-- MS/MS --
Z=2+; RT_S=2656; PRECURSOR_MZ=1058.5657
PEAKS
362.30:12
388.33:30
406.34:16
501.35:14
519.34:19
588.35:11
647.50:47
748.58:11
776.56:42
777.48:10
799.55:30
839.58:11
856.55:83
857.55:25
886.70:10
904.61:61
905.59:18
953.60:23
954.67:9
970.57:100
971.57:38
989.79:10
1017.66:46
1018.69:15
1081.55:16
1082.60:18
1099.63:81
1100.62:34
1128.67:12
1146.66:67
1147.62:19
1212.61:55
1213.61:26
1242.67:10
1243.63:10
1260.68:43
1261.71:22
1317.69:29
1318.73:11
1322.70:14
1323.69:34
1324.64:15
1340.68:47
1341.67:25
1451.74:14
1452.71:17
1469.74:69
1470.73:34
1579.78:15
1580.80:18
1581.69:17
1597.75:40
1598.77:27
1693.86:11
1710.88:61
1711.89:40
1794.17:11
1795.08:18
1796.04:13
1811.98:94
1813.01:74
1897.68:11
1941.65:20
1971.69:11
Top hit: (+304.21)-TLQEQLENGPNTQLAR (high, 99%)
Molecular formula: C82[13C]7H150N27[15N]O31 | Theoretical neutral mass: 2115.1227 Da | Explained intensity: 83% | Residues whose order the peaks leave open: P10-N11, T12-R16
Assigned peaks:
406.34 b1
501.35 b2-H2O
519.34 b2
588.35 y5
647.50 b3
748.58 a4
776.56 b4
777.48 b4+i
799.55 y7 or y14^2
839.58 y8-NH3
856.55 y8
857.55 y8+i
904.61 b5
905.59 b5+i
953.60 y9-NH3
954.67 y9-NH3+i
970.57 y9
971.57 y9+i
1017.66 b6
1018.69 b6+i
1081.55 y10-H2O
1082.60 y10-NH3
1099.63 y10
1100.62 y10+i
1128.67 b7-H2O
1146.66 b7
1147.62 b7+i
1212.61 y11
1213.61 y11+i
1242.67 b8-H2O
1243.63 b8-H2O+i
1260.68 b8
1261.71 b8+i
1317.69 b9
1318.73 b9+i
1322.70 y12-H2O
1323.69 y12-NH3
1324.64 y12-NH3+i
1340.68 y12
1341.67 y12+i
1451.74 y13-H2O
1452.71 y13-NH3
1469.74 y13
1470.73 y13+i
1579.78 y14-H2O
1580.80 y14-NH3
1581.69 y14-NH3+i
1597.75 y14
1598.77 y14+i
1693.86 y15-NH3
1710.88 y15
1711.89 y15+i

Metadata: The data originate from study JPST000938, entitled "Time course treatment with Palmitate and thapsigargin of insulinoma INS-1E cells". Sample from Rattus rattus. Experimental condition: material: INS-1E insulinoma cells; strain: INS-1E. For digestion, trypsin was used. Instrument = LTQ Orbitrap Velos; fragmentation = CID. Expect fragment mass errors of up to 0.5 m/z.